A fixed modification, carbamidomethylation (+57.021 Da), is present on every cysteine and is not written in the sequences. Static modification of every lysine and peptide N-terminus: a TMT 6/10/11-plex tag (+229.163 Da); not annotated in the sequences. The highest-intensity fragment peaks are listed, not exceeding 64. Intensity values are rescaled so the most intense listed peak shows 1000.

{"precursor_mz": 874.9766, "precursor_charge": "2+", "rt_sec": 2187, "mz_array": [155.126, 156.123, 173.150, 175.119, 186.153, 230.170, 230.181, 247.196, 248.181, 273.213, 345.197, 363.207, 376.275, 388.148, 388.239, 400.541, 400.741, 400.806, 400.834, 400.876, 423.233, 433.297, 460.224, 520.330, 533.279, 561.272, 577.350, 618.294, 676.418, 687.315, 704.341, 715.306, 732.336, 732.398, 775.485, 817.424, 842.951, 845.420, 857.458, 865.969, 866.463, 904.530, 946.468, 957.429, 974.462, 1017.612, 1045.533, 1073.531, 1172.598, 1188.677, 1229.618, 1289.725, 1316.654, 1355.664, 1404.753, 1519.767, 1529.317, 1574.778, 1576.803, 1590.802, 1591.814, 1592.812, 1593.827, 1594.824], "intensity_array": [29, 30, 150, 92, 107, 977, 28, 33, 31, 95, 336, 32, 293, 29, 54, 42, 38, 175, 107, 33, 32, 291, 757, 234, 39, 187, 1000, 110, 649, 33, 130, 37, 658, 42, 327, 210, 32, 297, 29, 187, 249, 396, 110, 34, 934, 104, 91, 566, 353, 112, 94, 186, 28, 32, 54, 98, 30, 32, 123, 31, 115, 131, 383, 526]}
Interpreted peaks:
y_4: 577.35
whole tag: 230.17
b_7: 974.46
b_2: 460.22
b_5: 732.34
y_5: 676.42
b_8: 1073.53
y_7: 904.53
b_9: 1172.60
b_1: 345.20
y_6: 775.49
b_6: 845.42
y_1: 376.28
y_2: 433.30
precursor-NH3²⁺: 866.46
y_3: 520.33
a_6: 817.42
precursor-H2O²⁺: 865.97
b_3: 561.27
y_11: 1289.73
a_5: 704.34
y_10: 1188.68
a_7: 946.47
b_4: 618.29
y_8: 1017.61
b_10: 1229.62
a_8: 1045.53
y_12: 1404.75
a_3: 533.28
b_5-NH3: 715.31
b_7-NH3: 957.43
b_12-H2O: 1355.66
DTGN internal: 388.15
b_11: 1316.65
Rank 1: DDTGNIEVVGSGK [99%]
Mods: only the fixed ones; Mass error: +1.6 ppm; Matched intensity: 79%; Backbone bonds with an ion: 12 of 12; Protein: Interferon activated gene 204 (Mnda, Q5U2R8); Taxon: Rattus norvegicus; Neutral mass: 1747.939 Da

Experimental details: Sample organism: Rattus norvegicus. Peptides were generated by digestion with trypsin. Peptides were fragmented with HCD and the spectra were recorded on Q Exactive.